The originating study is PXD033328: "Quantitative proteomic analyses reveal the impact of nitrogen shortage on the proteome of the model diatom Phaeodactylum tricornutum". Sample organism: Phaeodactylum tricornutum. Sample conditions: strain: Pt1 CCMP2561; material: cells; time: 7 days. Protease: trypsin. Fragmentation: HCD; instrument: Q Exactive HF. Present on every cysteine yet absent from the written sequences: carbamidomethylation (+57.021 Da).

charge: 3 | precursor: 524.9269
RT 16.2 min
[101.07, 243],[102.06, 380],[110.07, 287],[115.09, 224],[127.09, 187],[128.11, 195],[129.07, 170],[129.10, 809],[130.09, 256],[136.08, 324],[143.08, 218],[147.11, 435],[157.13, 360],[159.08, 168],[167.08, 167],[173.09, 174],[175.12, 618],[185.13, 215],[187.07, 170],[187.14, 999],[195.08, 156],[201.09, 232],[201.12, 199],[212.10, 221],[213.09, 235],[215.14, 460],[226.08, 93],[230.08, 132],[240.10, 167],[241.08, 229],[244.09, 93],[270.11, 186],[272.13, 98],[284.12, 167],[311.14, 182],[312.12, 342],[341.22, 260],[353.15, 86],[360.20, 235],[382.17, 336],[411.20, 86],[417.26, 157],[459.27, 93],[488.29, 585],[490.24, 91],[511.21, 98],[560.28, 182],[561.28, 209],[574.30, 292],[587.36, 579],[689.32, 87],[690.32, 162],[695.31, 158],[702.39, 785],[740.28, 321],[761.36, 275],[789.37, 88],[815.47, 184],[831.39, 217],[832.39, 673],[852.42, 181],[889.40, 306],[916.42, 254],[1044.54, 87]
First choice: QEAAENDLDVANRK (0.99)
Modifications: none
Chemical formula: C63H105N21O26
Monoisotopic mass: 1571.7540 Da
Intensity explained: 37%
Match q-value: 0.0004
Protein match: NAD-dependent epimerase/dehydratase domain-containing protein (PTTT1_LOCUS6303, A0A8J9S0J9)
Location: 273-286
Protein's organism: Phaeodactylum tricornutum
Measured neutral mass: 1571.759 Da
Ions assigned:
a1	101.07
immonium E	102.06
y1-H2O	129.10
y1-NH3	130.09
y1	147.11
b2-H2O	240.10
b2-NH3	241.08
int. EAA	272.13
b3-H2O	311.14
b3-NH3	312.12
b4-H2O	382.17
y3	417.26
y4	488.29
b5-H2O	511.21
y5	587.36
y6	702.39
b7-H2O	740.28
y7	815.47
y9	1044.54